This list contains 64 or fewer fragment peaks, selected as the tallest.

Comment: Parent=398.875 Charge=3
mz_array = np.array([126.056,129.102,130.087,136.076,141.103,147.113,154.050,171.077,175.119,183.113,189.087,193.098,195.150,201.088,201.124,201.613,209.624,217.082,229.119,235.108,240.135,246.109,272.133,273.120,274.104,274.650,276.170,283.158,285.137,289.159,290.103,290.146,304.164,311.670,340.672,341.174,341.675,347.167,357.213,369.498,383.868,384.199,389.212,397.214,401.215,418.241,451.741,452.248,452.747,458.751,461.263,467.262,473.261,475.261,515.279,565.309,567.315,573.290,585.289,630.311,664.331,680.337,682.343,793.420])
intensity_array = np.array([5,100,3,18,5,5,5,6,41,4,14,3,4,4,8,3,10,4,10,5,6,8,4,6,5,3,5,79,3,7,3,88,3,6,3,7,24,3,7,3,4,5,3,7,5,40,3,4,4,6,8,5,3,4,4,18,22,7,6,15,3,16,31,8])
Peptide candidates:
1. (cam)-SEKLDFKDR	low, 50%
2. SE(cam)KLDFKDR	very low, 20%
3. anything else	very low, 30%
The site of the modification is ambiguous.
Observed mass: 1193.603 Da
Annotated peaks under the best match:
| m/z | ion |
|---|---|
| 175.12 | y_1+ |
| 201.12 | internal LD-CO |
| 209.62 | y_3++ |
| 229.12 | internal LD |
| 246.11 | a_2+ |
| 272.13 | y_2-H2O+ |
| 273.12 | y_2-NH3+ |
| 274.10 | b_2+ |
| 276.17 | internal FK |
| 283.16 | y_4++ |
| 290.15 | y_2+ |
| 340.67 | y_5++ |
| 357.21 | internal KLD |
| 397.21 | y_6++ |
| 401.22 | y_3-NH3+ |
| 418.24 | y_3+ |
| 452.75 | y_7-NH3++ |
| 461.26 | y_7++ |
| 515.28 | b_4+ |
| 565.31 | y_4+ |
| 630.31 | b_5+ |
| 680.34 | y_5+ |
| 793.42 | y_6+ |

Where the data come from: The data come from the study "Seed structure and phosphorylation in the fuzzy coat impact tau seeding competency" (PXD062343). Origin (species): Homo sapiens. In vitro kinase reaction (2.5 h, 30 °C); SDS-PAGE band excised, reduced, alkylated, in-gel trypsin digest; nano C18 LC (30 min gradient) on Orbitrap Exploris 480, DDA with HCD; phosphosite search with Proteome Discoverer. Sample details: treatment: GSK3 beta + SAPK4 (MAPK13) + CK1 delta kinases. Digested with trypsin. Instrument: Orbitrap Exploris 480; fragmentation: HCD.